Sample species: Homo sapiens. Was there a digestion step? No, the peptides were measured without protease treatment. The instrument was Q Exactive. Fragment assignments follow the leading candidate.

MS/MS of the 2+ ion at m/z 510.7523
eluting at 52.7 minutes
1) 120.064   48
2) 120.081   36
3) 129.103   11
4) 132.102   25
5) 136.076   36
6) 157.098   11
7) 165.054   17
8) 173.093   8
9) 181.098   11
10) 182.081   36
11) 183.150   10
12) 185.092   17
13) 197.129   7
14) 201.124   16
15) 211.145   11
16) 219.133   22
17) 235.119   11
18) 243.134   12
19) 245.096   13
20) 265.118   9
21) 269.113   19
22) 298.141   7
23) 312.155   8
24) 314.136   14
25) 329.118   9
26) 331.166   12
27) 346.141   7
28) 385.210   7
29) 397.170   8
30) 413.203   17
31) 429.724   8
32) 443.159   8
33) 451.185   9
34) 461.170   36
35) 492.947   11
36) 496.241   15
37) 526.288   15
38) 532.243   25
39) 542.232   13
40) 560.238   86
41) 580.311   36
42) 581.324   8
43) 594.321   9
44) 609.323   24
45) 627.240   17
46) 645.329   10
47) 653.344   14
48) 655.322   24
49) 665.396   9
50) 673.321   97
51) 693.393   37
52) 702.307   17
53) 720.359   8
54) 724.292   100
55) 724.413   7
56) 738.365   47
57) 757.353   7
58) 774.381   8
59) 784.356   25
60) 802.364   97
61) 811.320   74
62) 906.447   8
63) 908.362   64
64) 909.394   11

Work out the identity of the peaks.
120.064  y1
181.098  b2-CH4SO
201.124  y2-H2O
219.133  y2
245.096  b2
314.136  internal PTD
346.141  b3
397.170  b4-CH4SO
413.203  internal PTDV
443.159  b4-H2O
461.170  b4
496.241  b5-CH4SO
526.288  internal PTDVL
532.243  a5
542.232  b5-H2O
560.238  b5
609.323  b6-CH4SO
645.329  a6
673.321  b6
738.365  b7-CH4SO
784.356  b7-H2O
802.364  b7

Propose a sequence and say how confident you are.
M[Oxidation]PTDVLEVT
Estimated confidence: very strong, 99%

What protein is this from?
Eukaryotic initiation factor 4A-II (EIF4A2, Q14240), residues 217 to 225.

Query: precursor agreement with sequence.
The error is +5.4 ppm relative to the theoretical m/z of 510.7495.